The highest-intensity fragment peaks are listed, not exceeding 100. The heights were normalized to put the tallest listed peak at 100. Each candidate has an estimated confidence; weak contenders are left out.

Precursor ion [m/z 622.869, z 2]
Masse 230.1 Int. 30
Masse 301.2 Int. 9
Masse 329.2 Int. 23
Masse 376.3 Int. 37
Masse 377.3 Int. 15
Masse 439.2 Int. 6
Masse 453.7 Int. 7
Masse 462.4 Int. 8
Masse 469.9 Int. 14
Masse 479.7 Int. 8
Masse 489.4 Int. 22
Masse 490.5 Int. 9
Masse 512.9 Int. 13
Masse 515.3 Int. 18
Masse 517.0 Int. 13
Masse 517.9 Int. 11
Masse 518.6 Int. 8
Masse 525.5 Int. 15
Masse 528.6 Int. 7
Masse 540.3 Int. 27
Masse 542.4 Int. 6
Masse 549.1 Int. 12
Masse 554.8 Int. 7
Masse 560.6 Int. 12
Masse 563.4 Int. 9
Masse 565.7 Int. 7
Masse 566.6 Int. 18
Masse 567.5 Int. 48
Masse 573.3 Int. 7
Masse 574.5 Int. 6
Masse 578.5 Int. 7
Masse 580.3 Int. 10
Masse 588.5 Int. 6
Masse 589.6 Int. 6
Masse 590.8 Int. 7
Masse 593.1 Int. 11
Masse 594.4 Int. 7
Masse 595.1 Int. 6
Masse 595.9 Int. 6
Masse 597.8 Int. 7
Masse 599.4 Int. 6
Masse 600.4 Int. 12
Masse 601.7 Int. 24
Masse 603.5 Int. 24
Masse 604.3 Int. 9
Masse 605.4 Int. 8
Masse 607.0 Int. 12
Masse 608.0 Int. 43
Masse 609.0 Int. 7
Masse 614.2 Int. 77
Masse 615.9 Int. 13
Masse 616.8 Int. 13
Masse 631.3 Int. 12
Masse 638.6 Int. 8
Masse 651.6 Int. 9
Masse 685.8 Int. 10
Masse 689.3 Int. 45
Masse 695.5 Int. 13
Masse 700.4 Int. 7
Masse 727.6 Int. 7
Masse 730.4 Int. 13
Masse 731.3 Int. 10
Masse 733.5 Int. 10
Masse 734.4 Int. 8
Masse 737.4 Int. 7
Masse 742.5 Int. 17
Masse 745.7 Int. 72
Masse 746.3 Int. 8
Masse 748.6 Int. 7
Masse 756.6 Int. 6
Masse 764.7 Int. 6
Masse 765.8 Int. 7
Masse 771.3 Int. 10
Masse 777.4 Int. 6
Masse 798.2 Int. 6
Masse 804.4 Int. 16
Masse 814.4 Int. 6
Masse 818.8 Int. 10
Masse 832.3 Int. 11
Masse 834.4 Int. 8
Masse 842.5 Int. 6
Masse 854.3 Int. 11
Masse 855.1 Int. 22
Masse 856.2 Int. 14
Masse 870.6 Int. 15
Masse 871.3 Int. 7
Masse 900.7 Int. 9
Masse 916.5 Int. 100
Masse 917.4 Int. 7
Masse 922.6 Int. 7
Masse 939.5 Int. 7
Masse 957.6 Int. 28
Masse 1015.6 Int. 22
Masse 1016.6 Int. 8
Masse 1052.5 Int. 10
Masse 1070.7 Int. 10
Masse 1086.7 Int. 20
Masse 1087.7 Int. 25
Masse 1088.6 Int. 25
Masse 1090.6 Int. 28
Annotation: 631.3 is y5; 730.4 is y6 +V; 916.5 is y7 +W; 329.2 is b1 +[TMT6plex]-V; 515.3 is b2 +W; 742.5 is b4 +VQ; 870.6 is b5 +Q; 957.6 is b6 +S; 1070.7 is b7 +I; 939.5 is b6-H2O; 1052.5 is b7-H2O; 301.2 is a1; 842.5 is a5; 614.2 is precursor-H2O^2; 917.4 is y7+i
Match: [TMT6plex]-VWVQQSIR (0.99)
Modifications: a TMT 6/10/11-plex tag on the N-terminus; Matched intensity: 24%; Protein: Transcription factor E2F4 (E2F4, Q16254); Protein positions: 119-126; Taxon: Homo sapiens; Observed mass: 1243.723 Da; Order taken from the database: none

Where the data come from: The specimen is from Homo sapiens. Experimental condition: fraction: 18. Proteins were digested with trypsin. Peptides were fragmented with CID and the spectra were recorded on Orbitrap Fusion Lumos. Fragment tolerance: 0.5 m/z.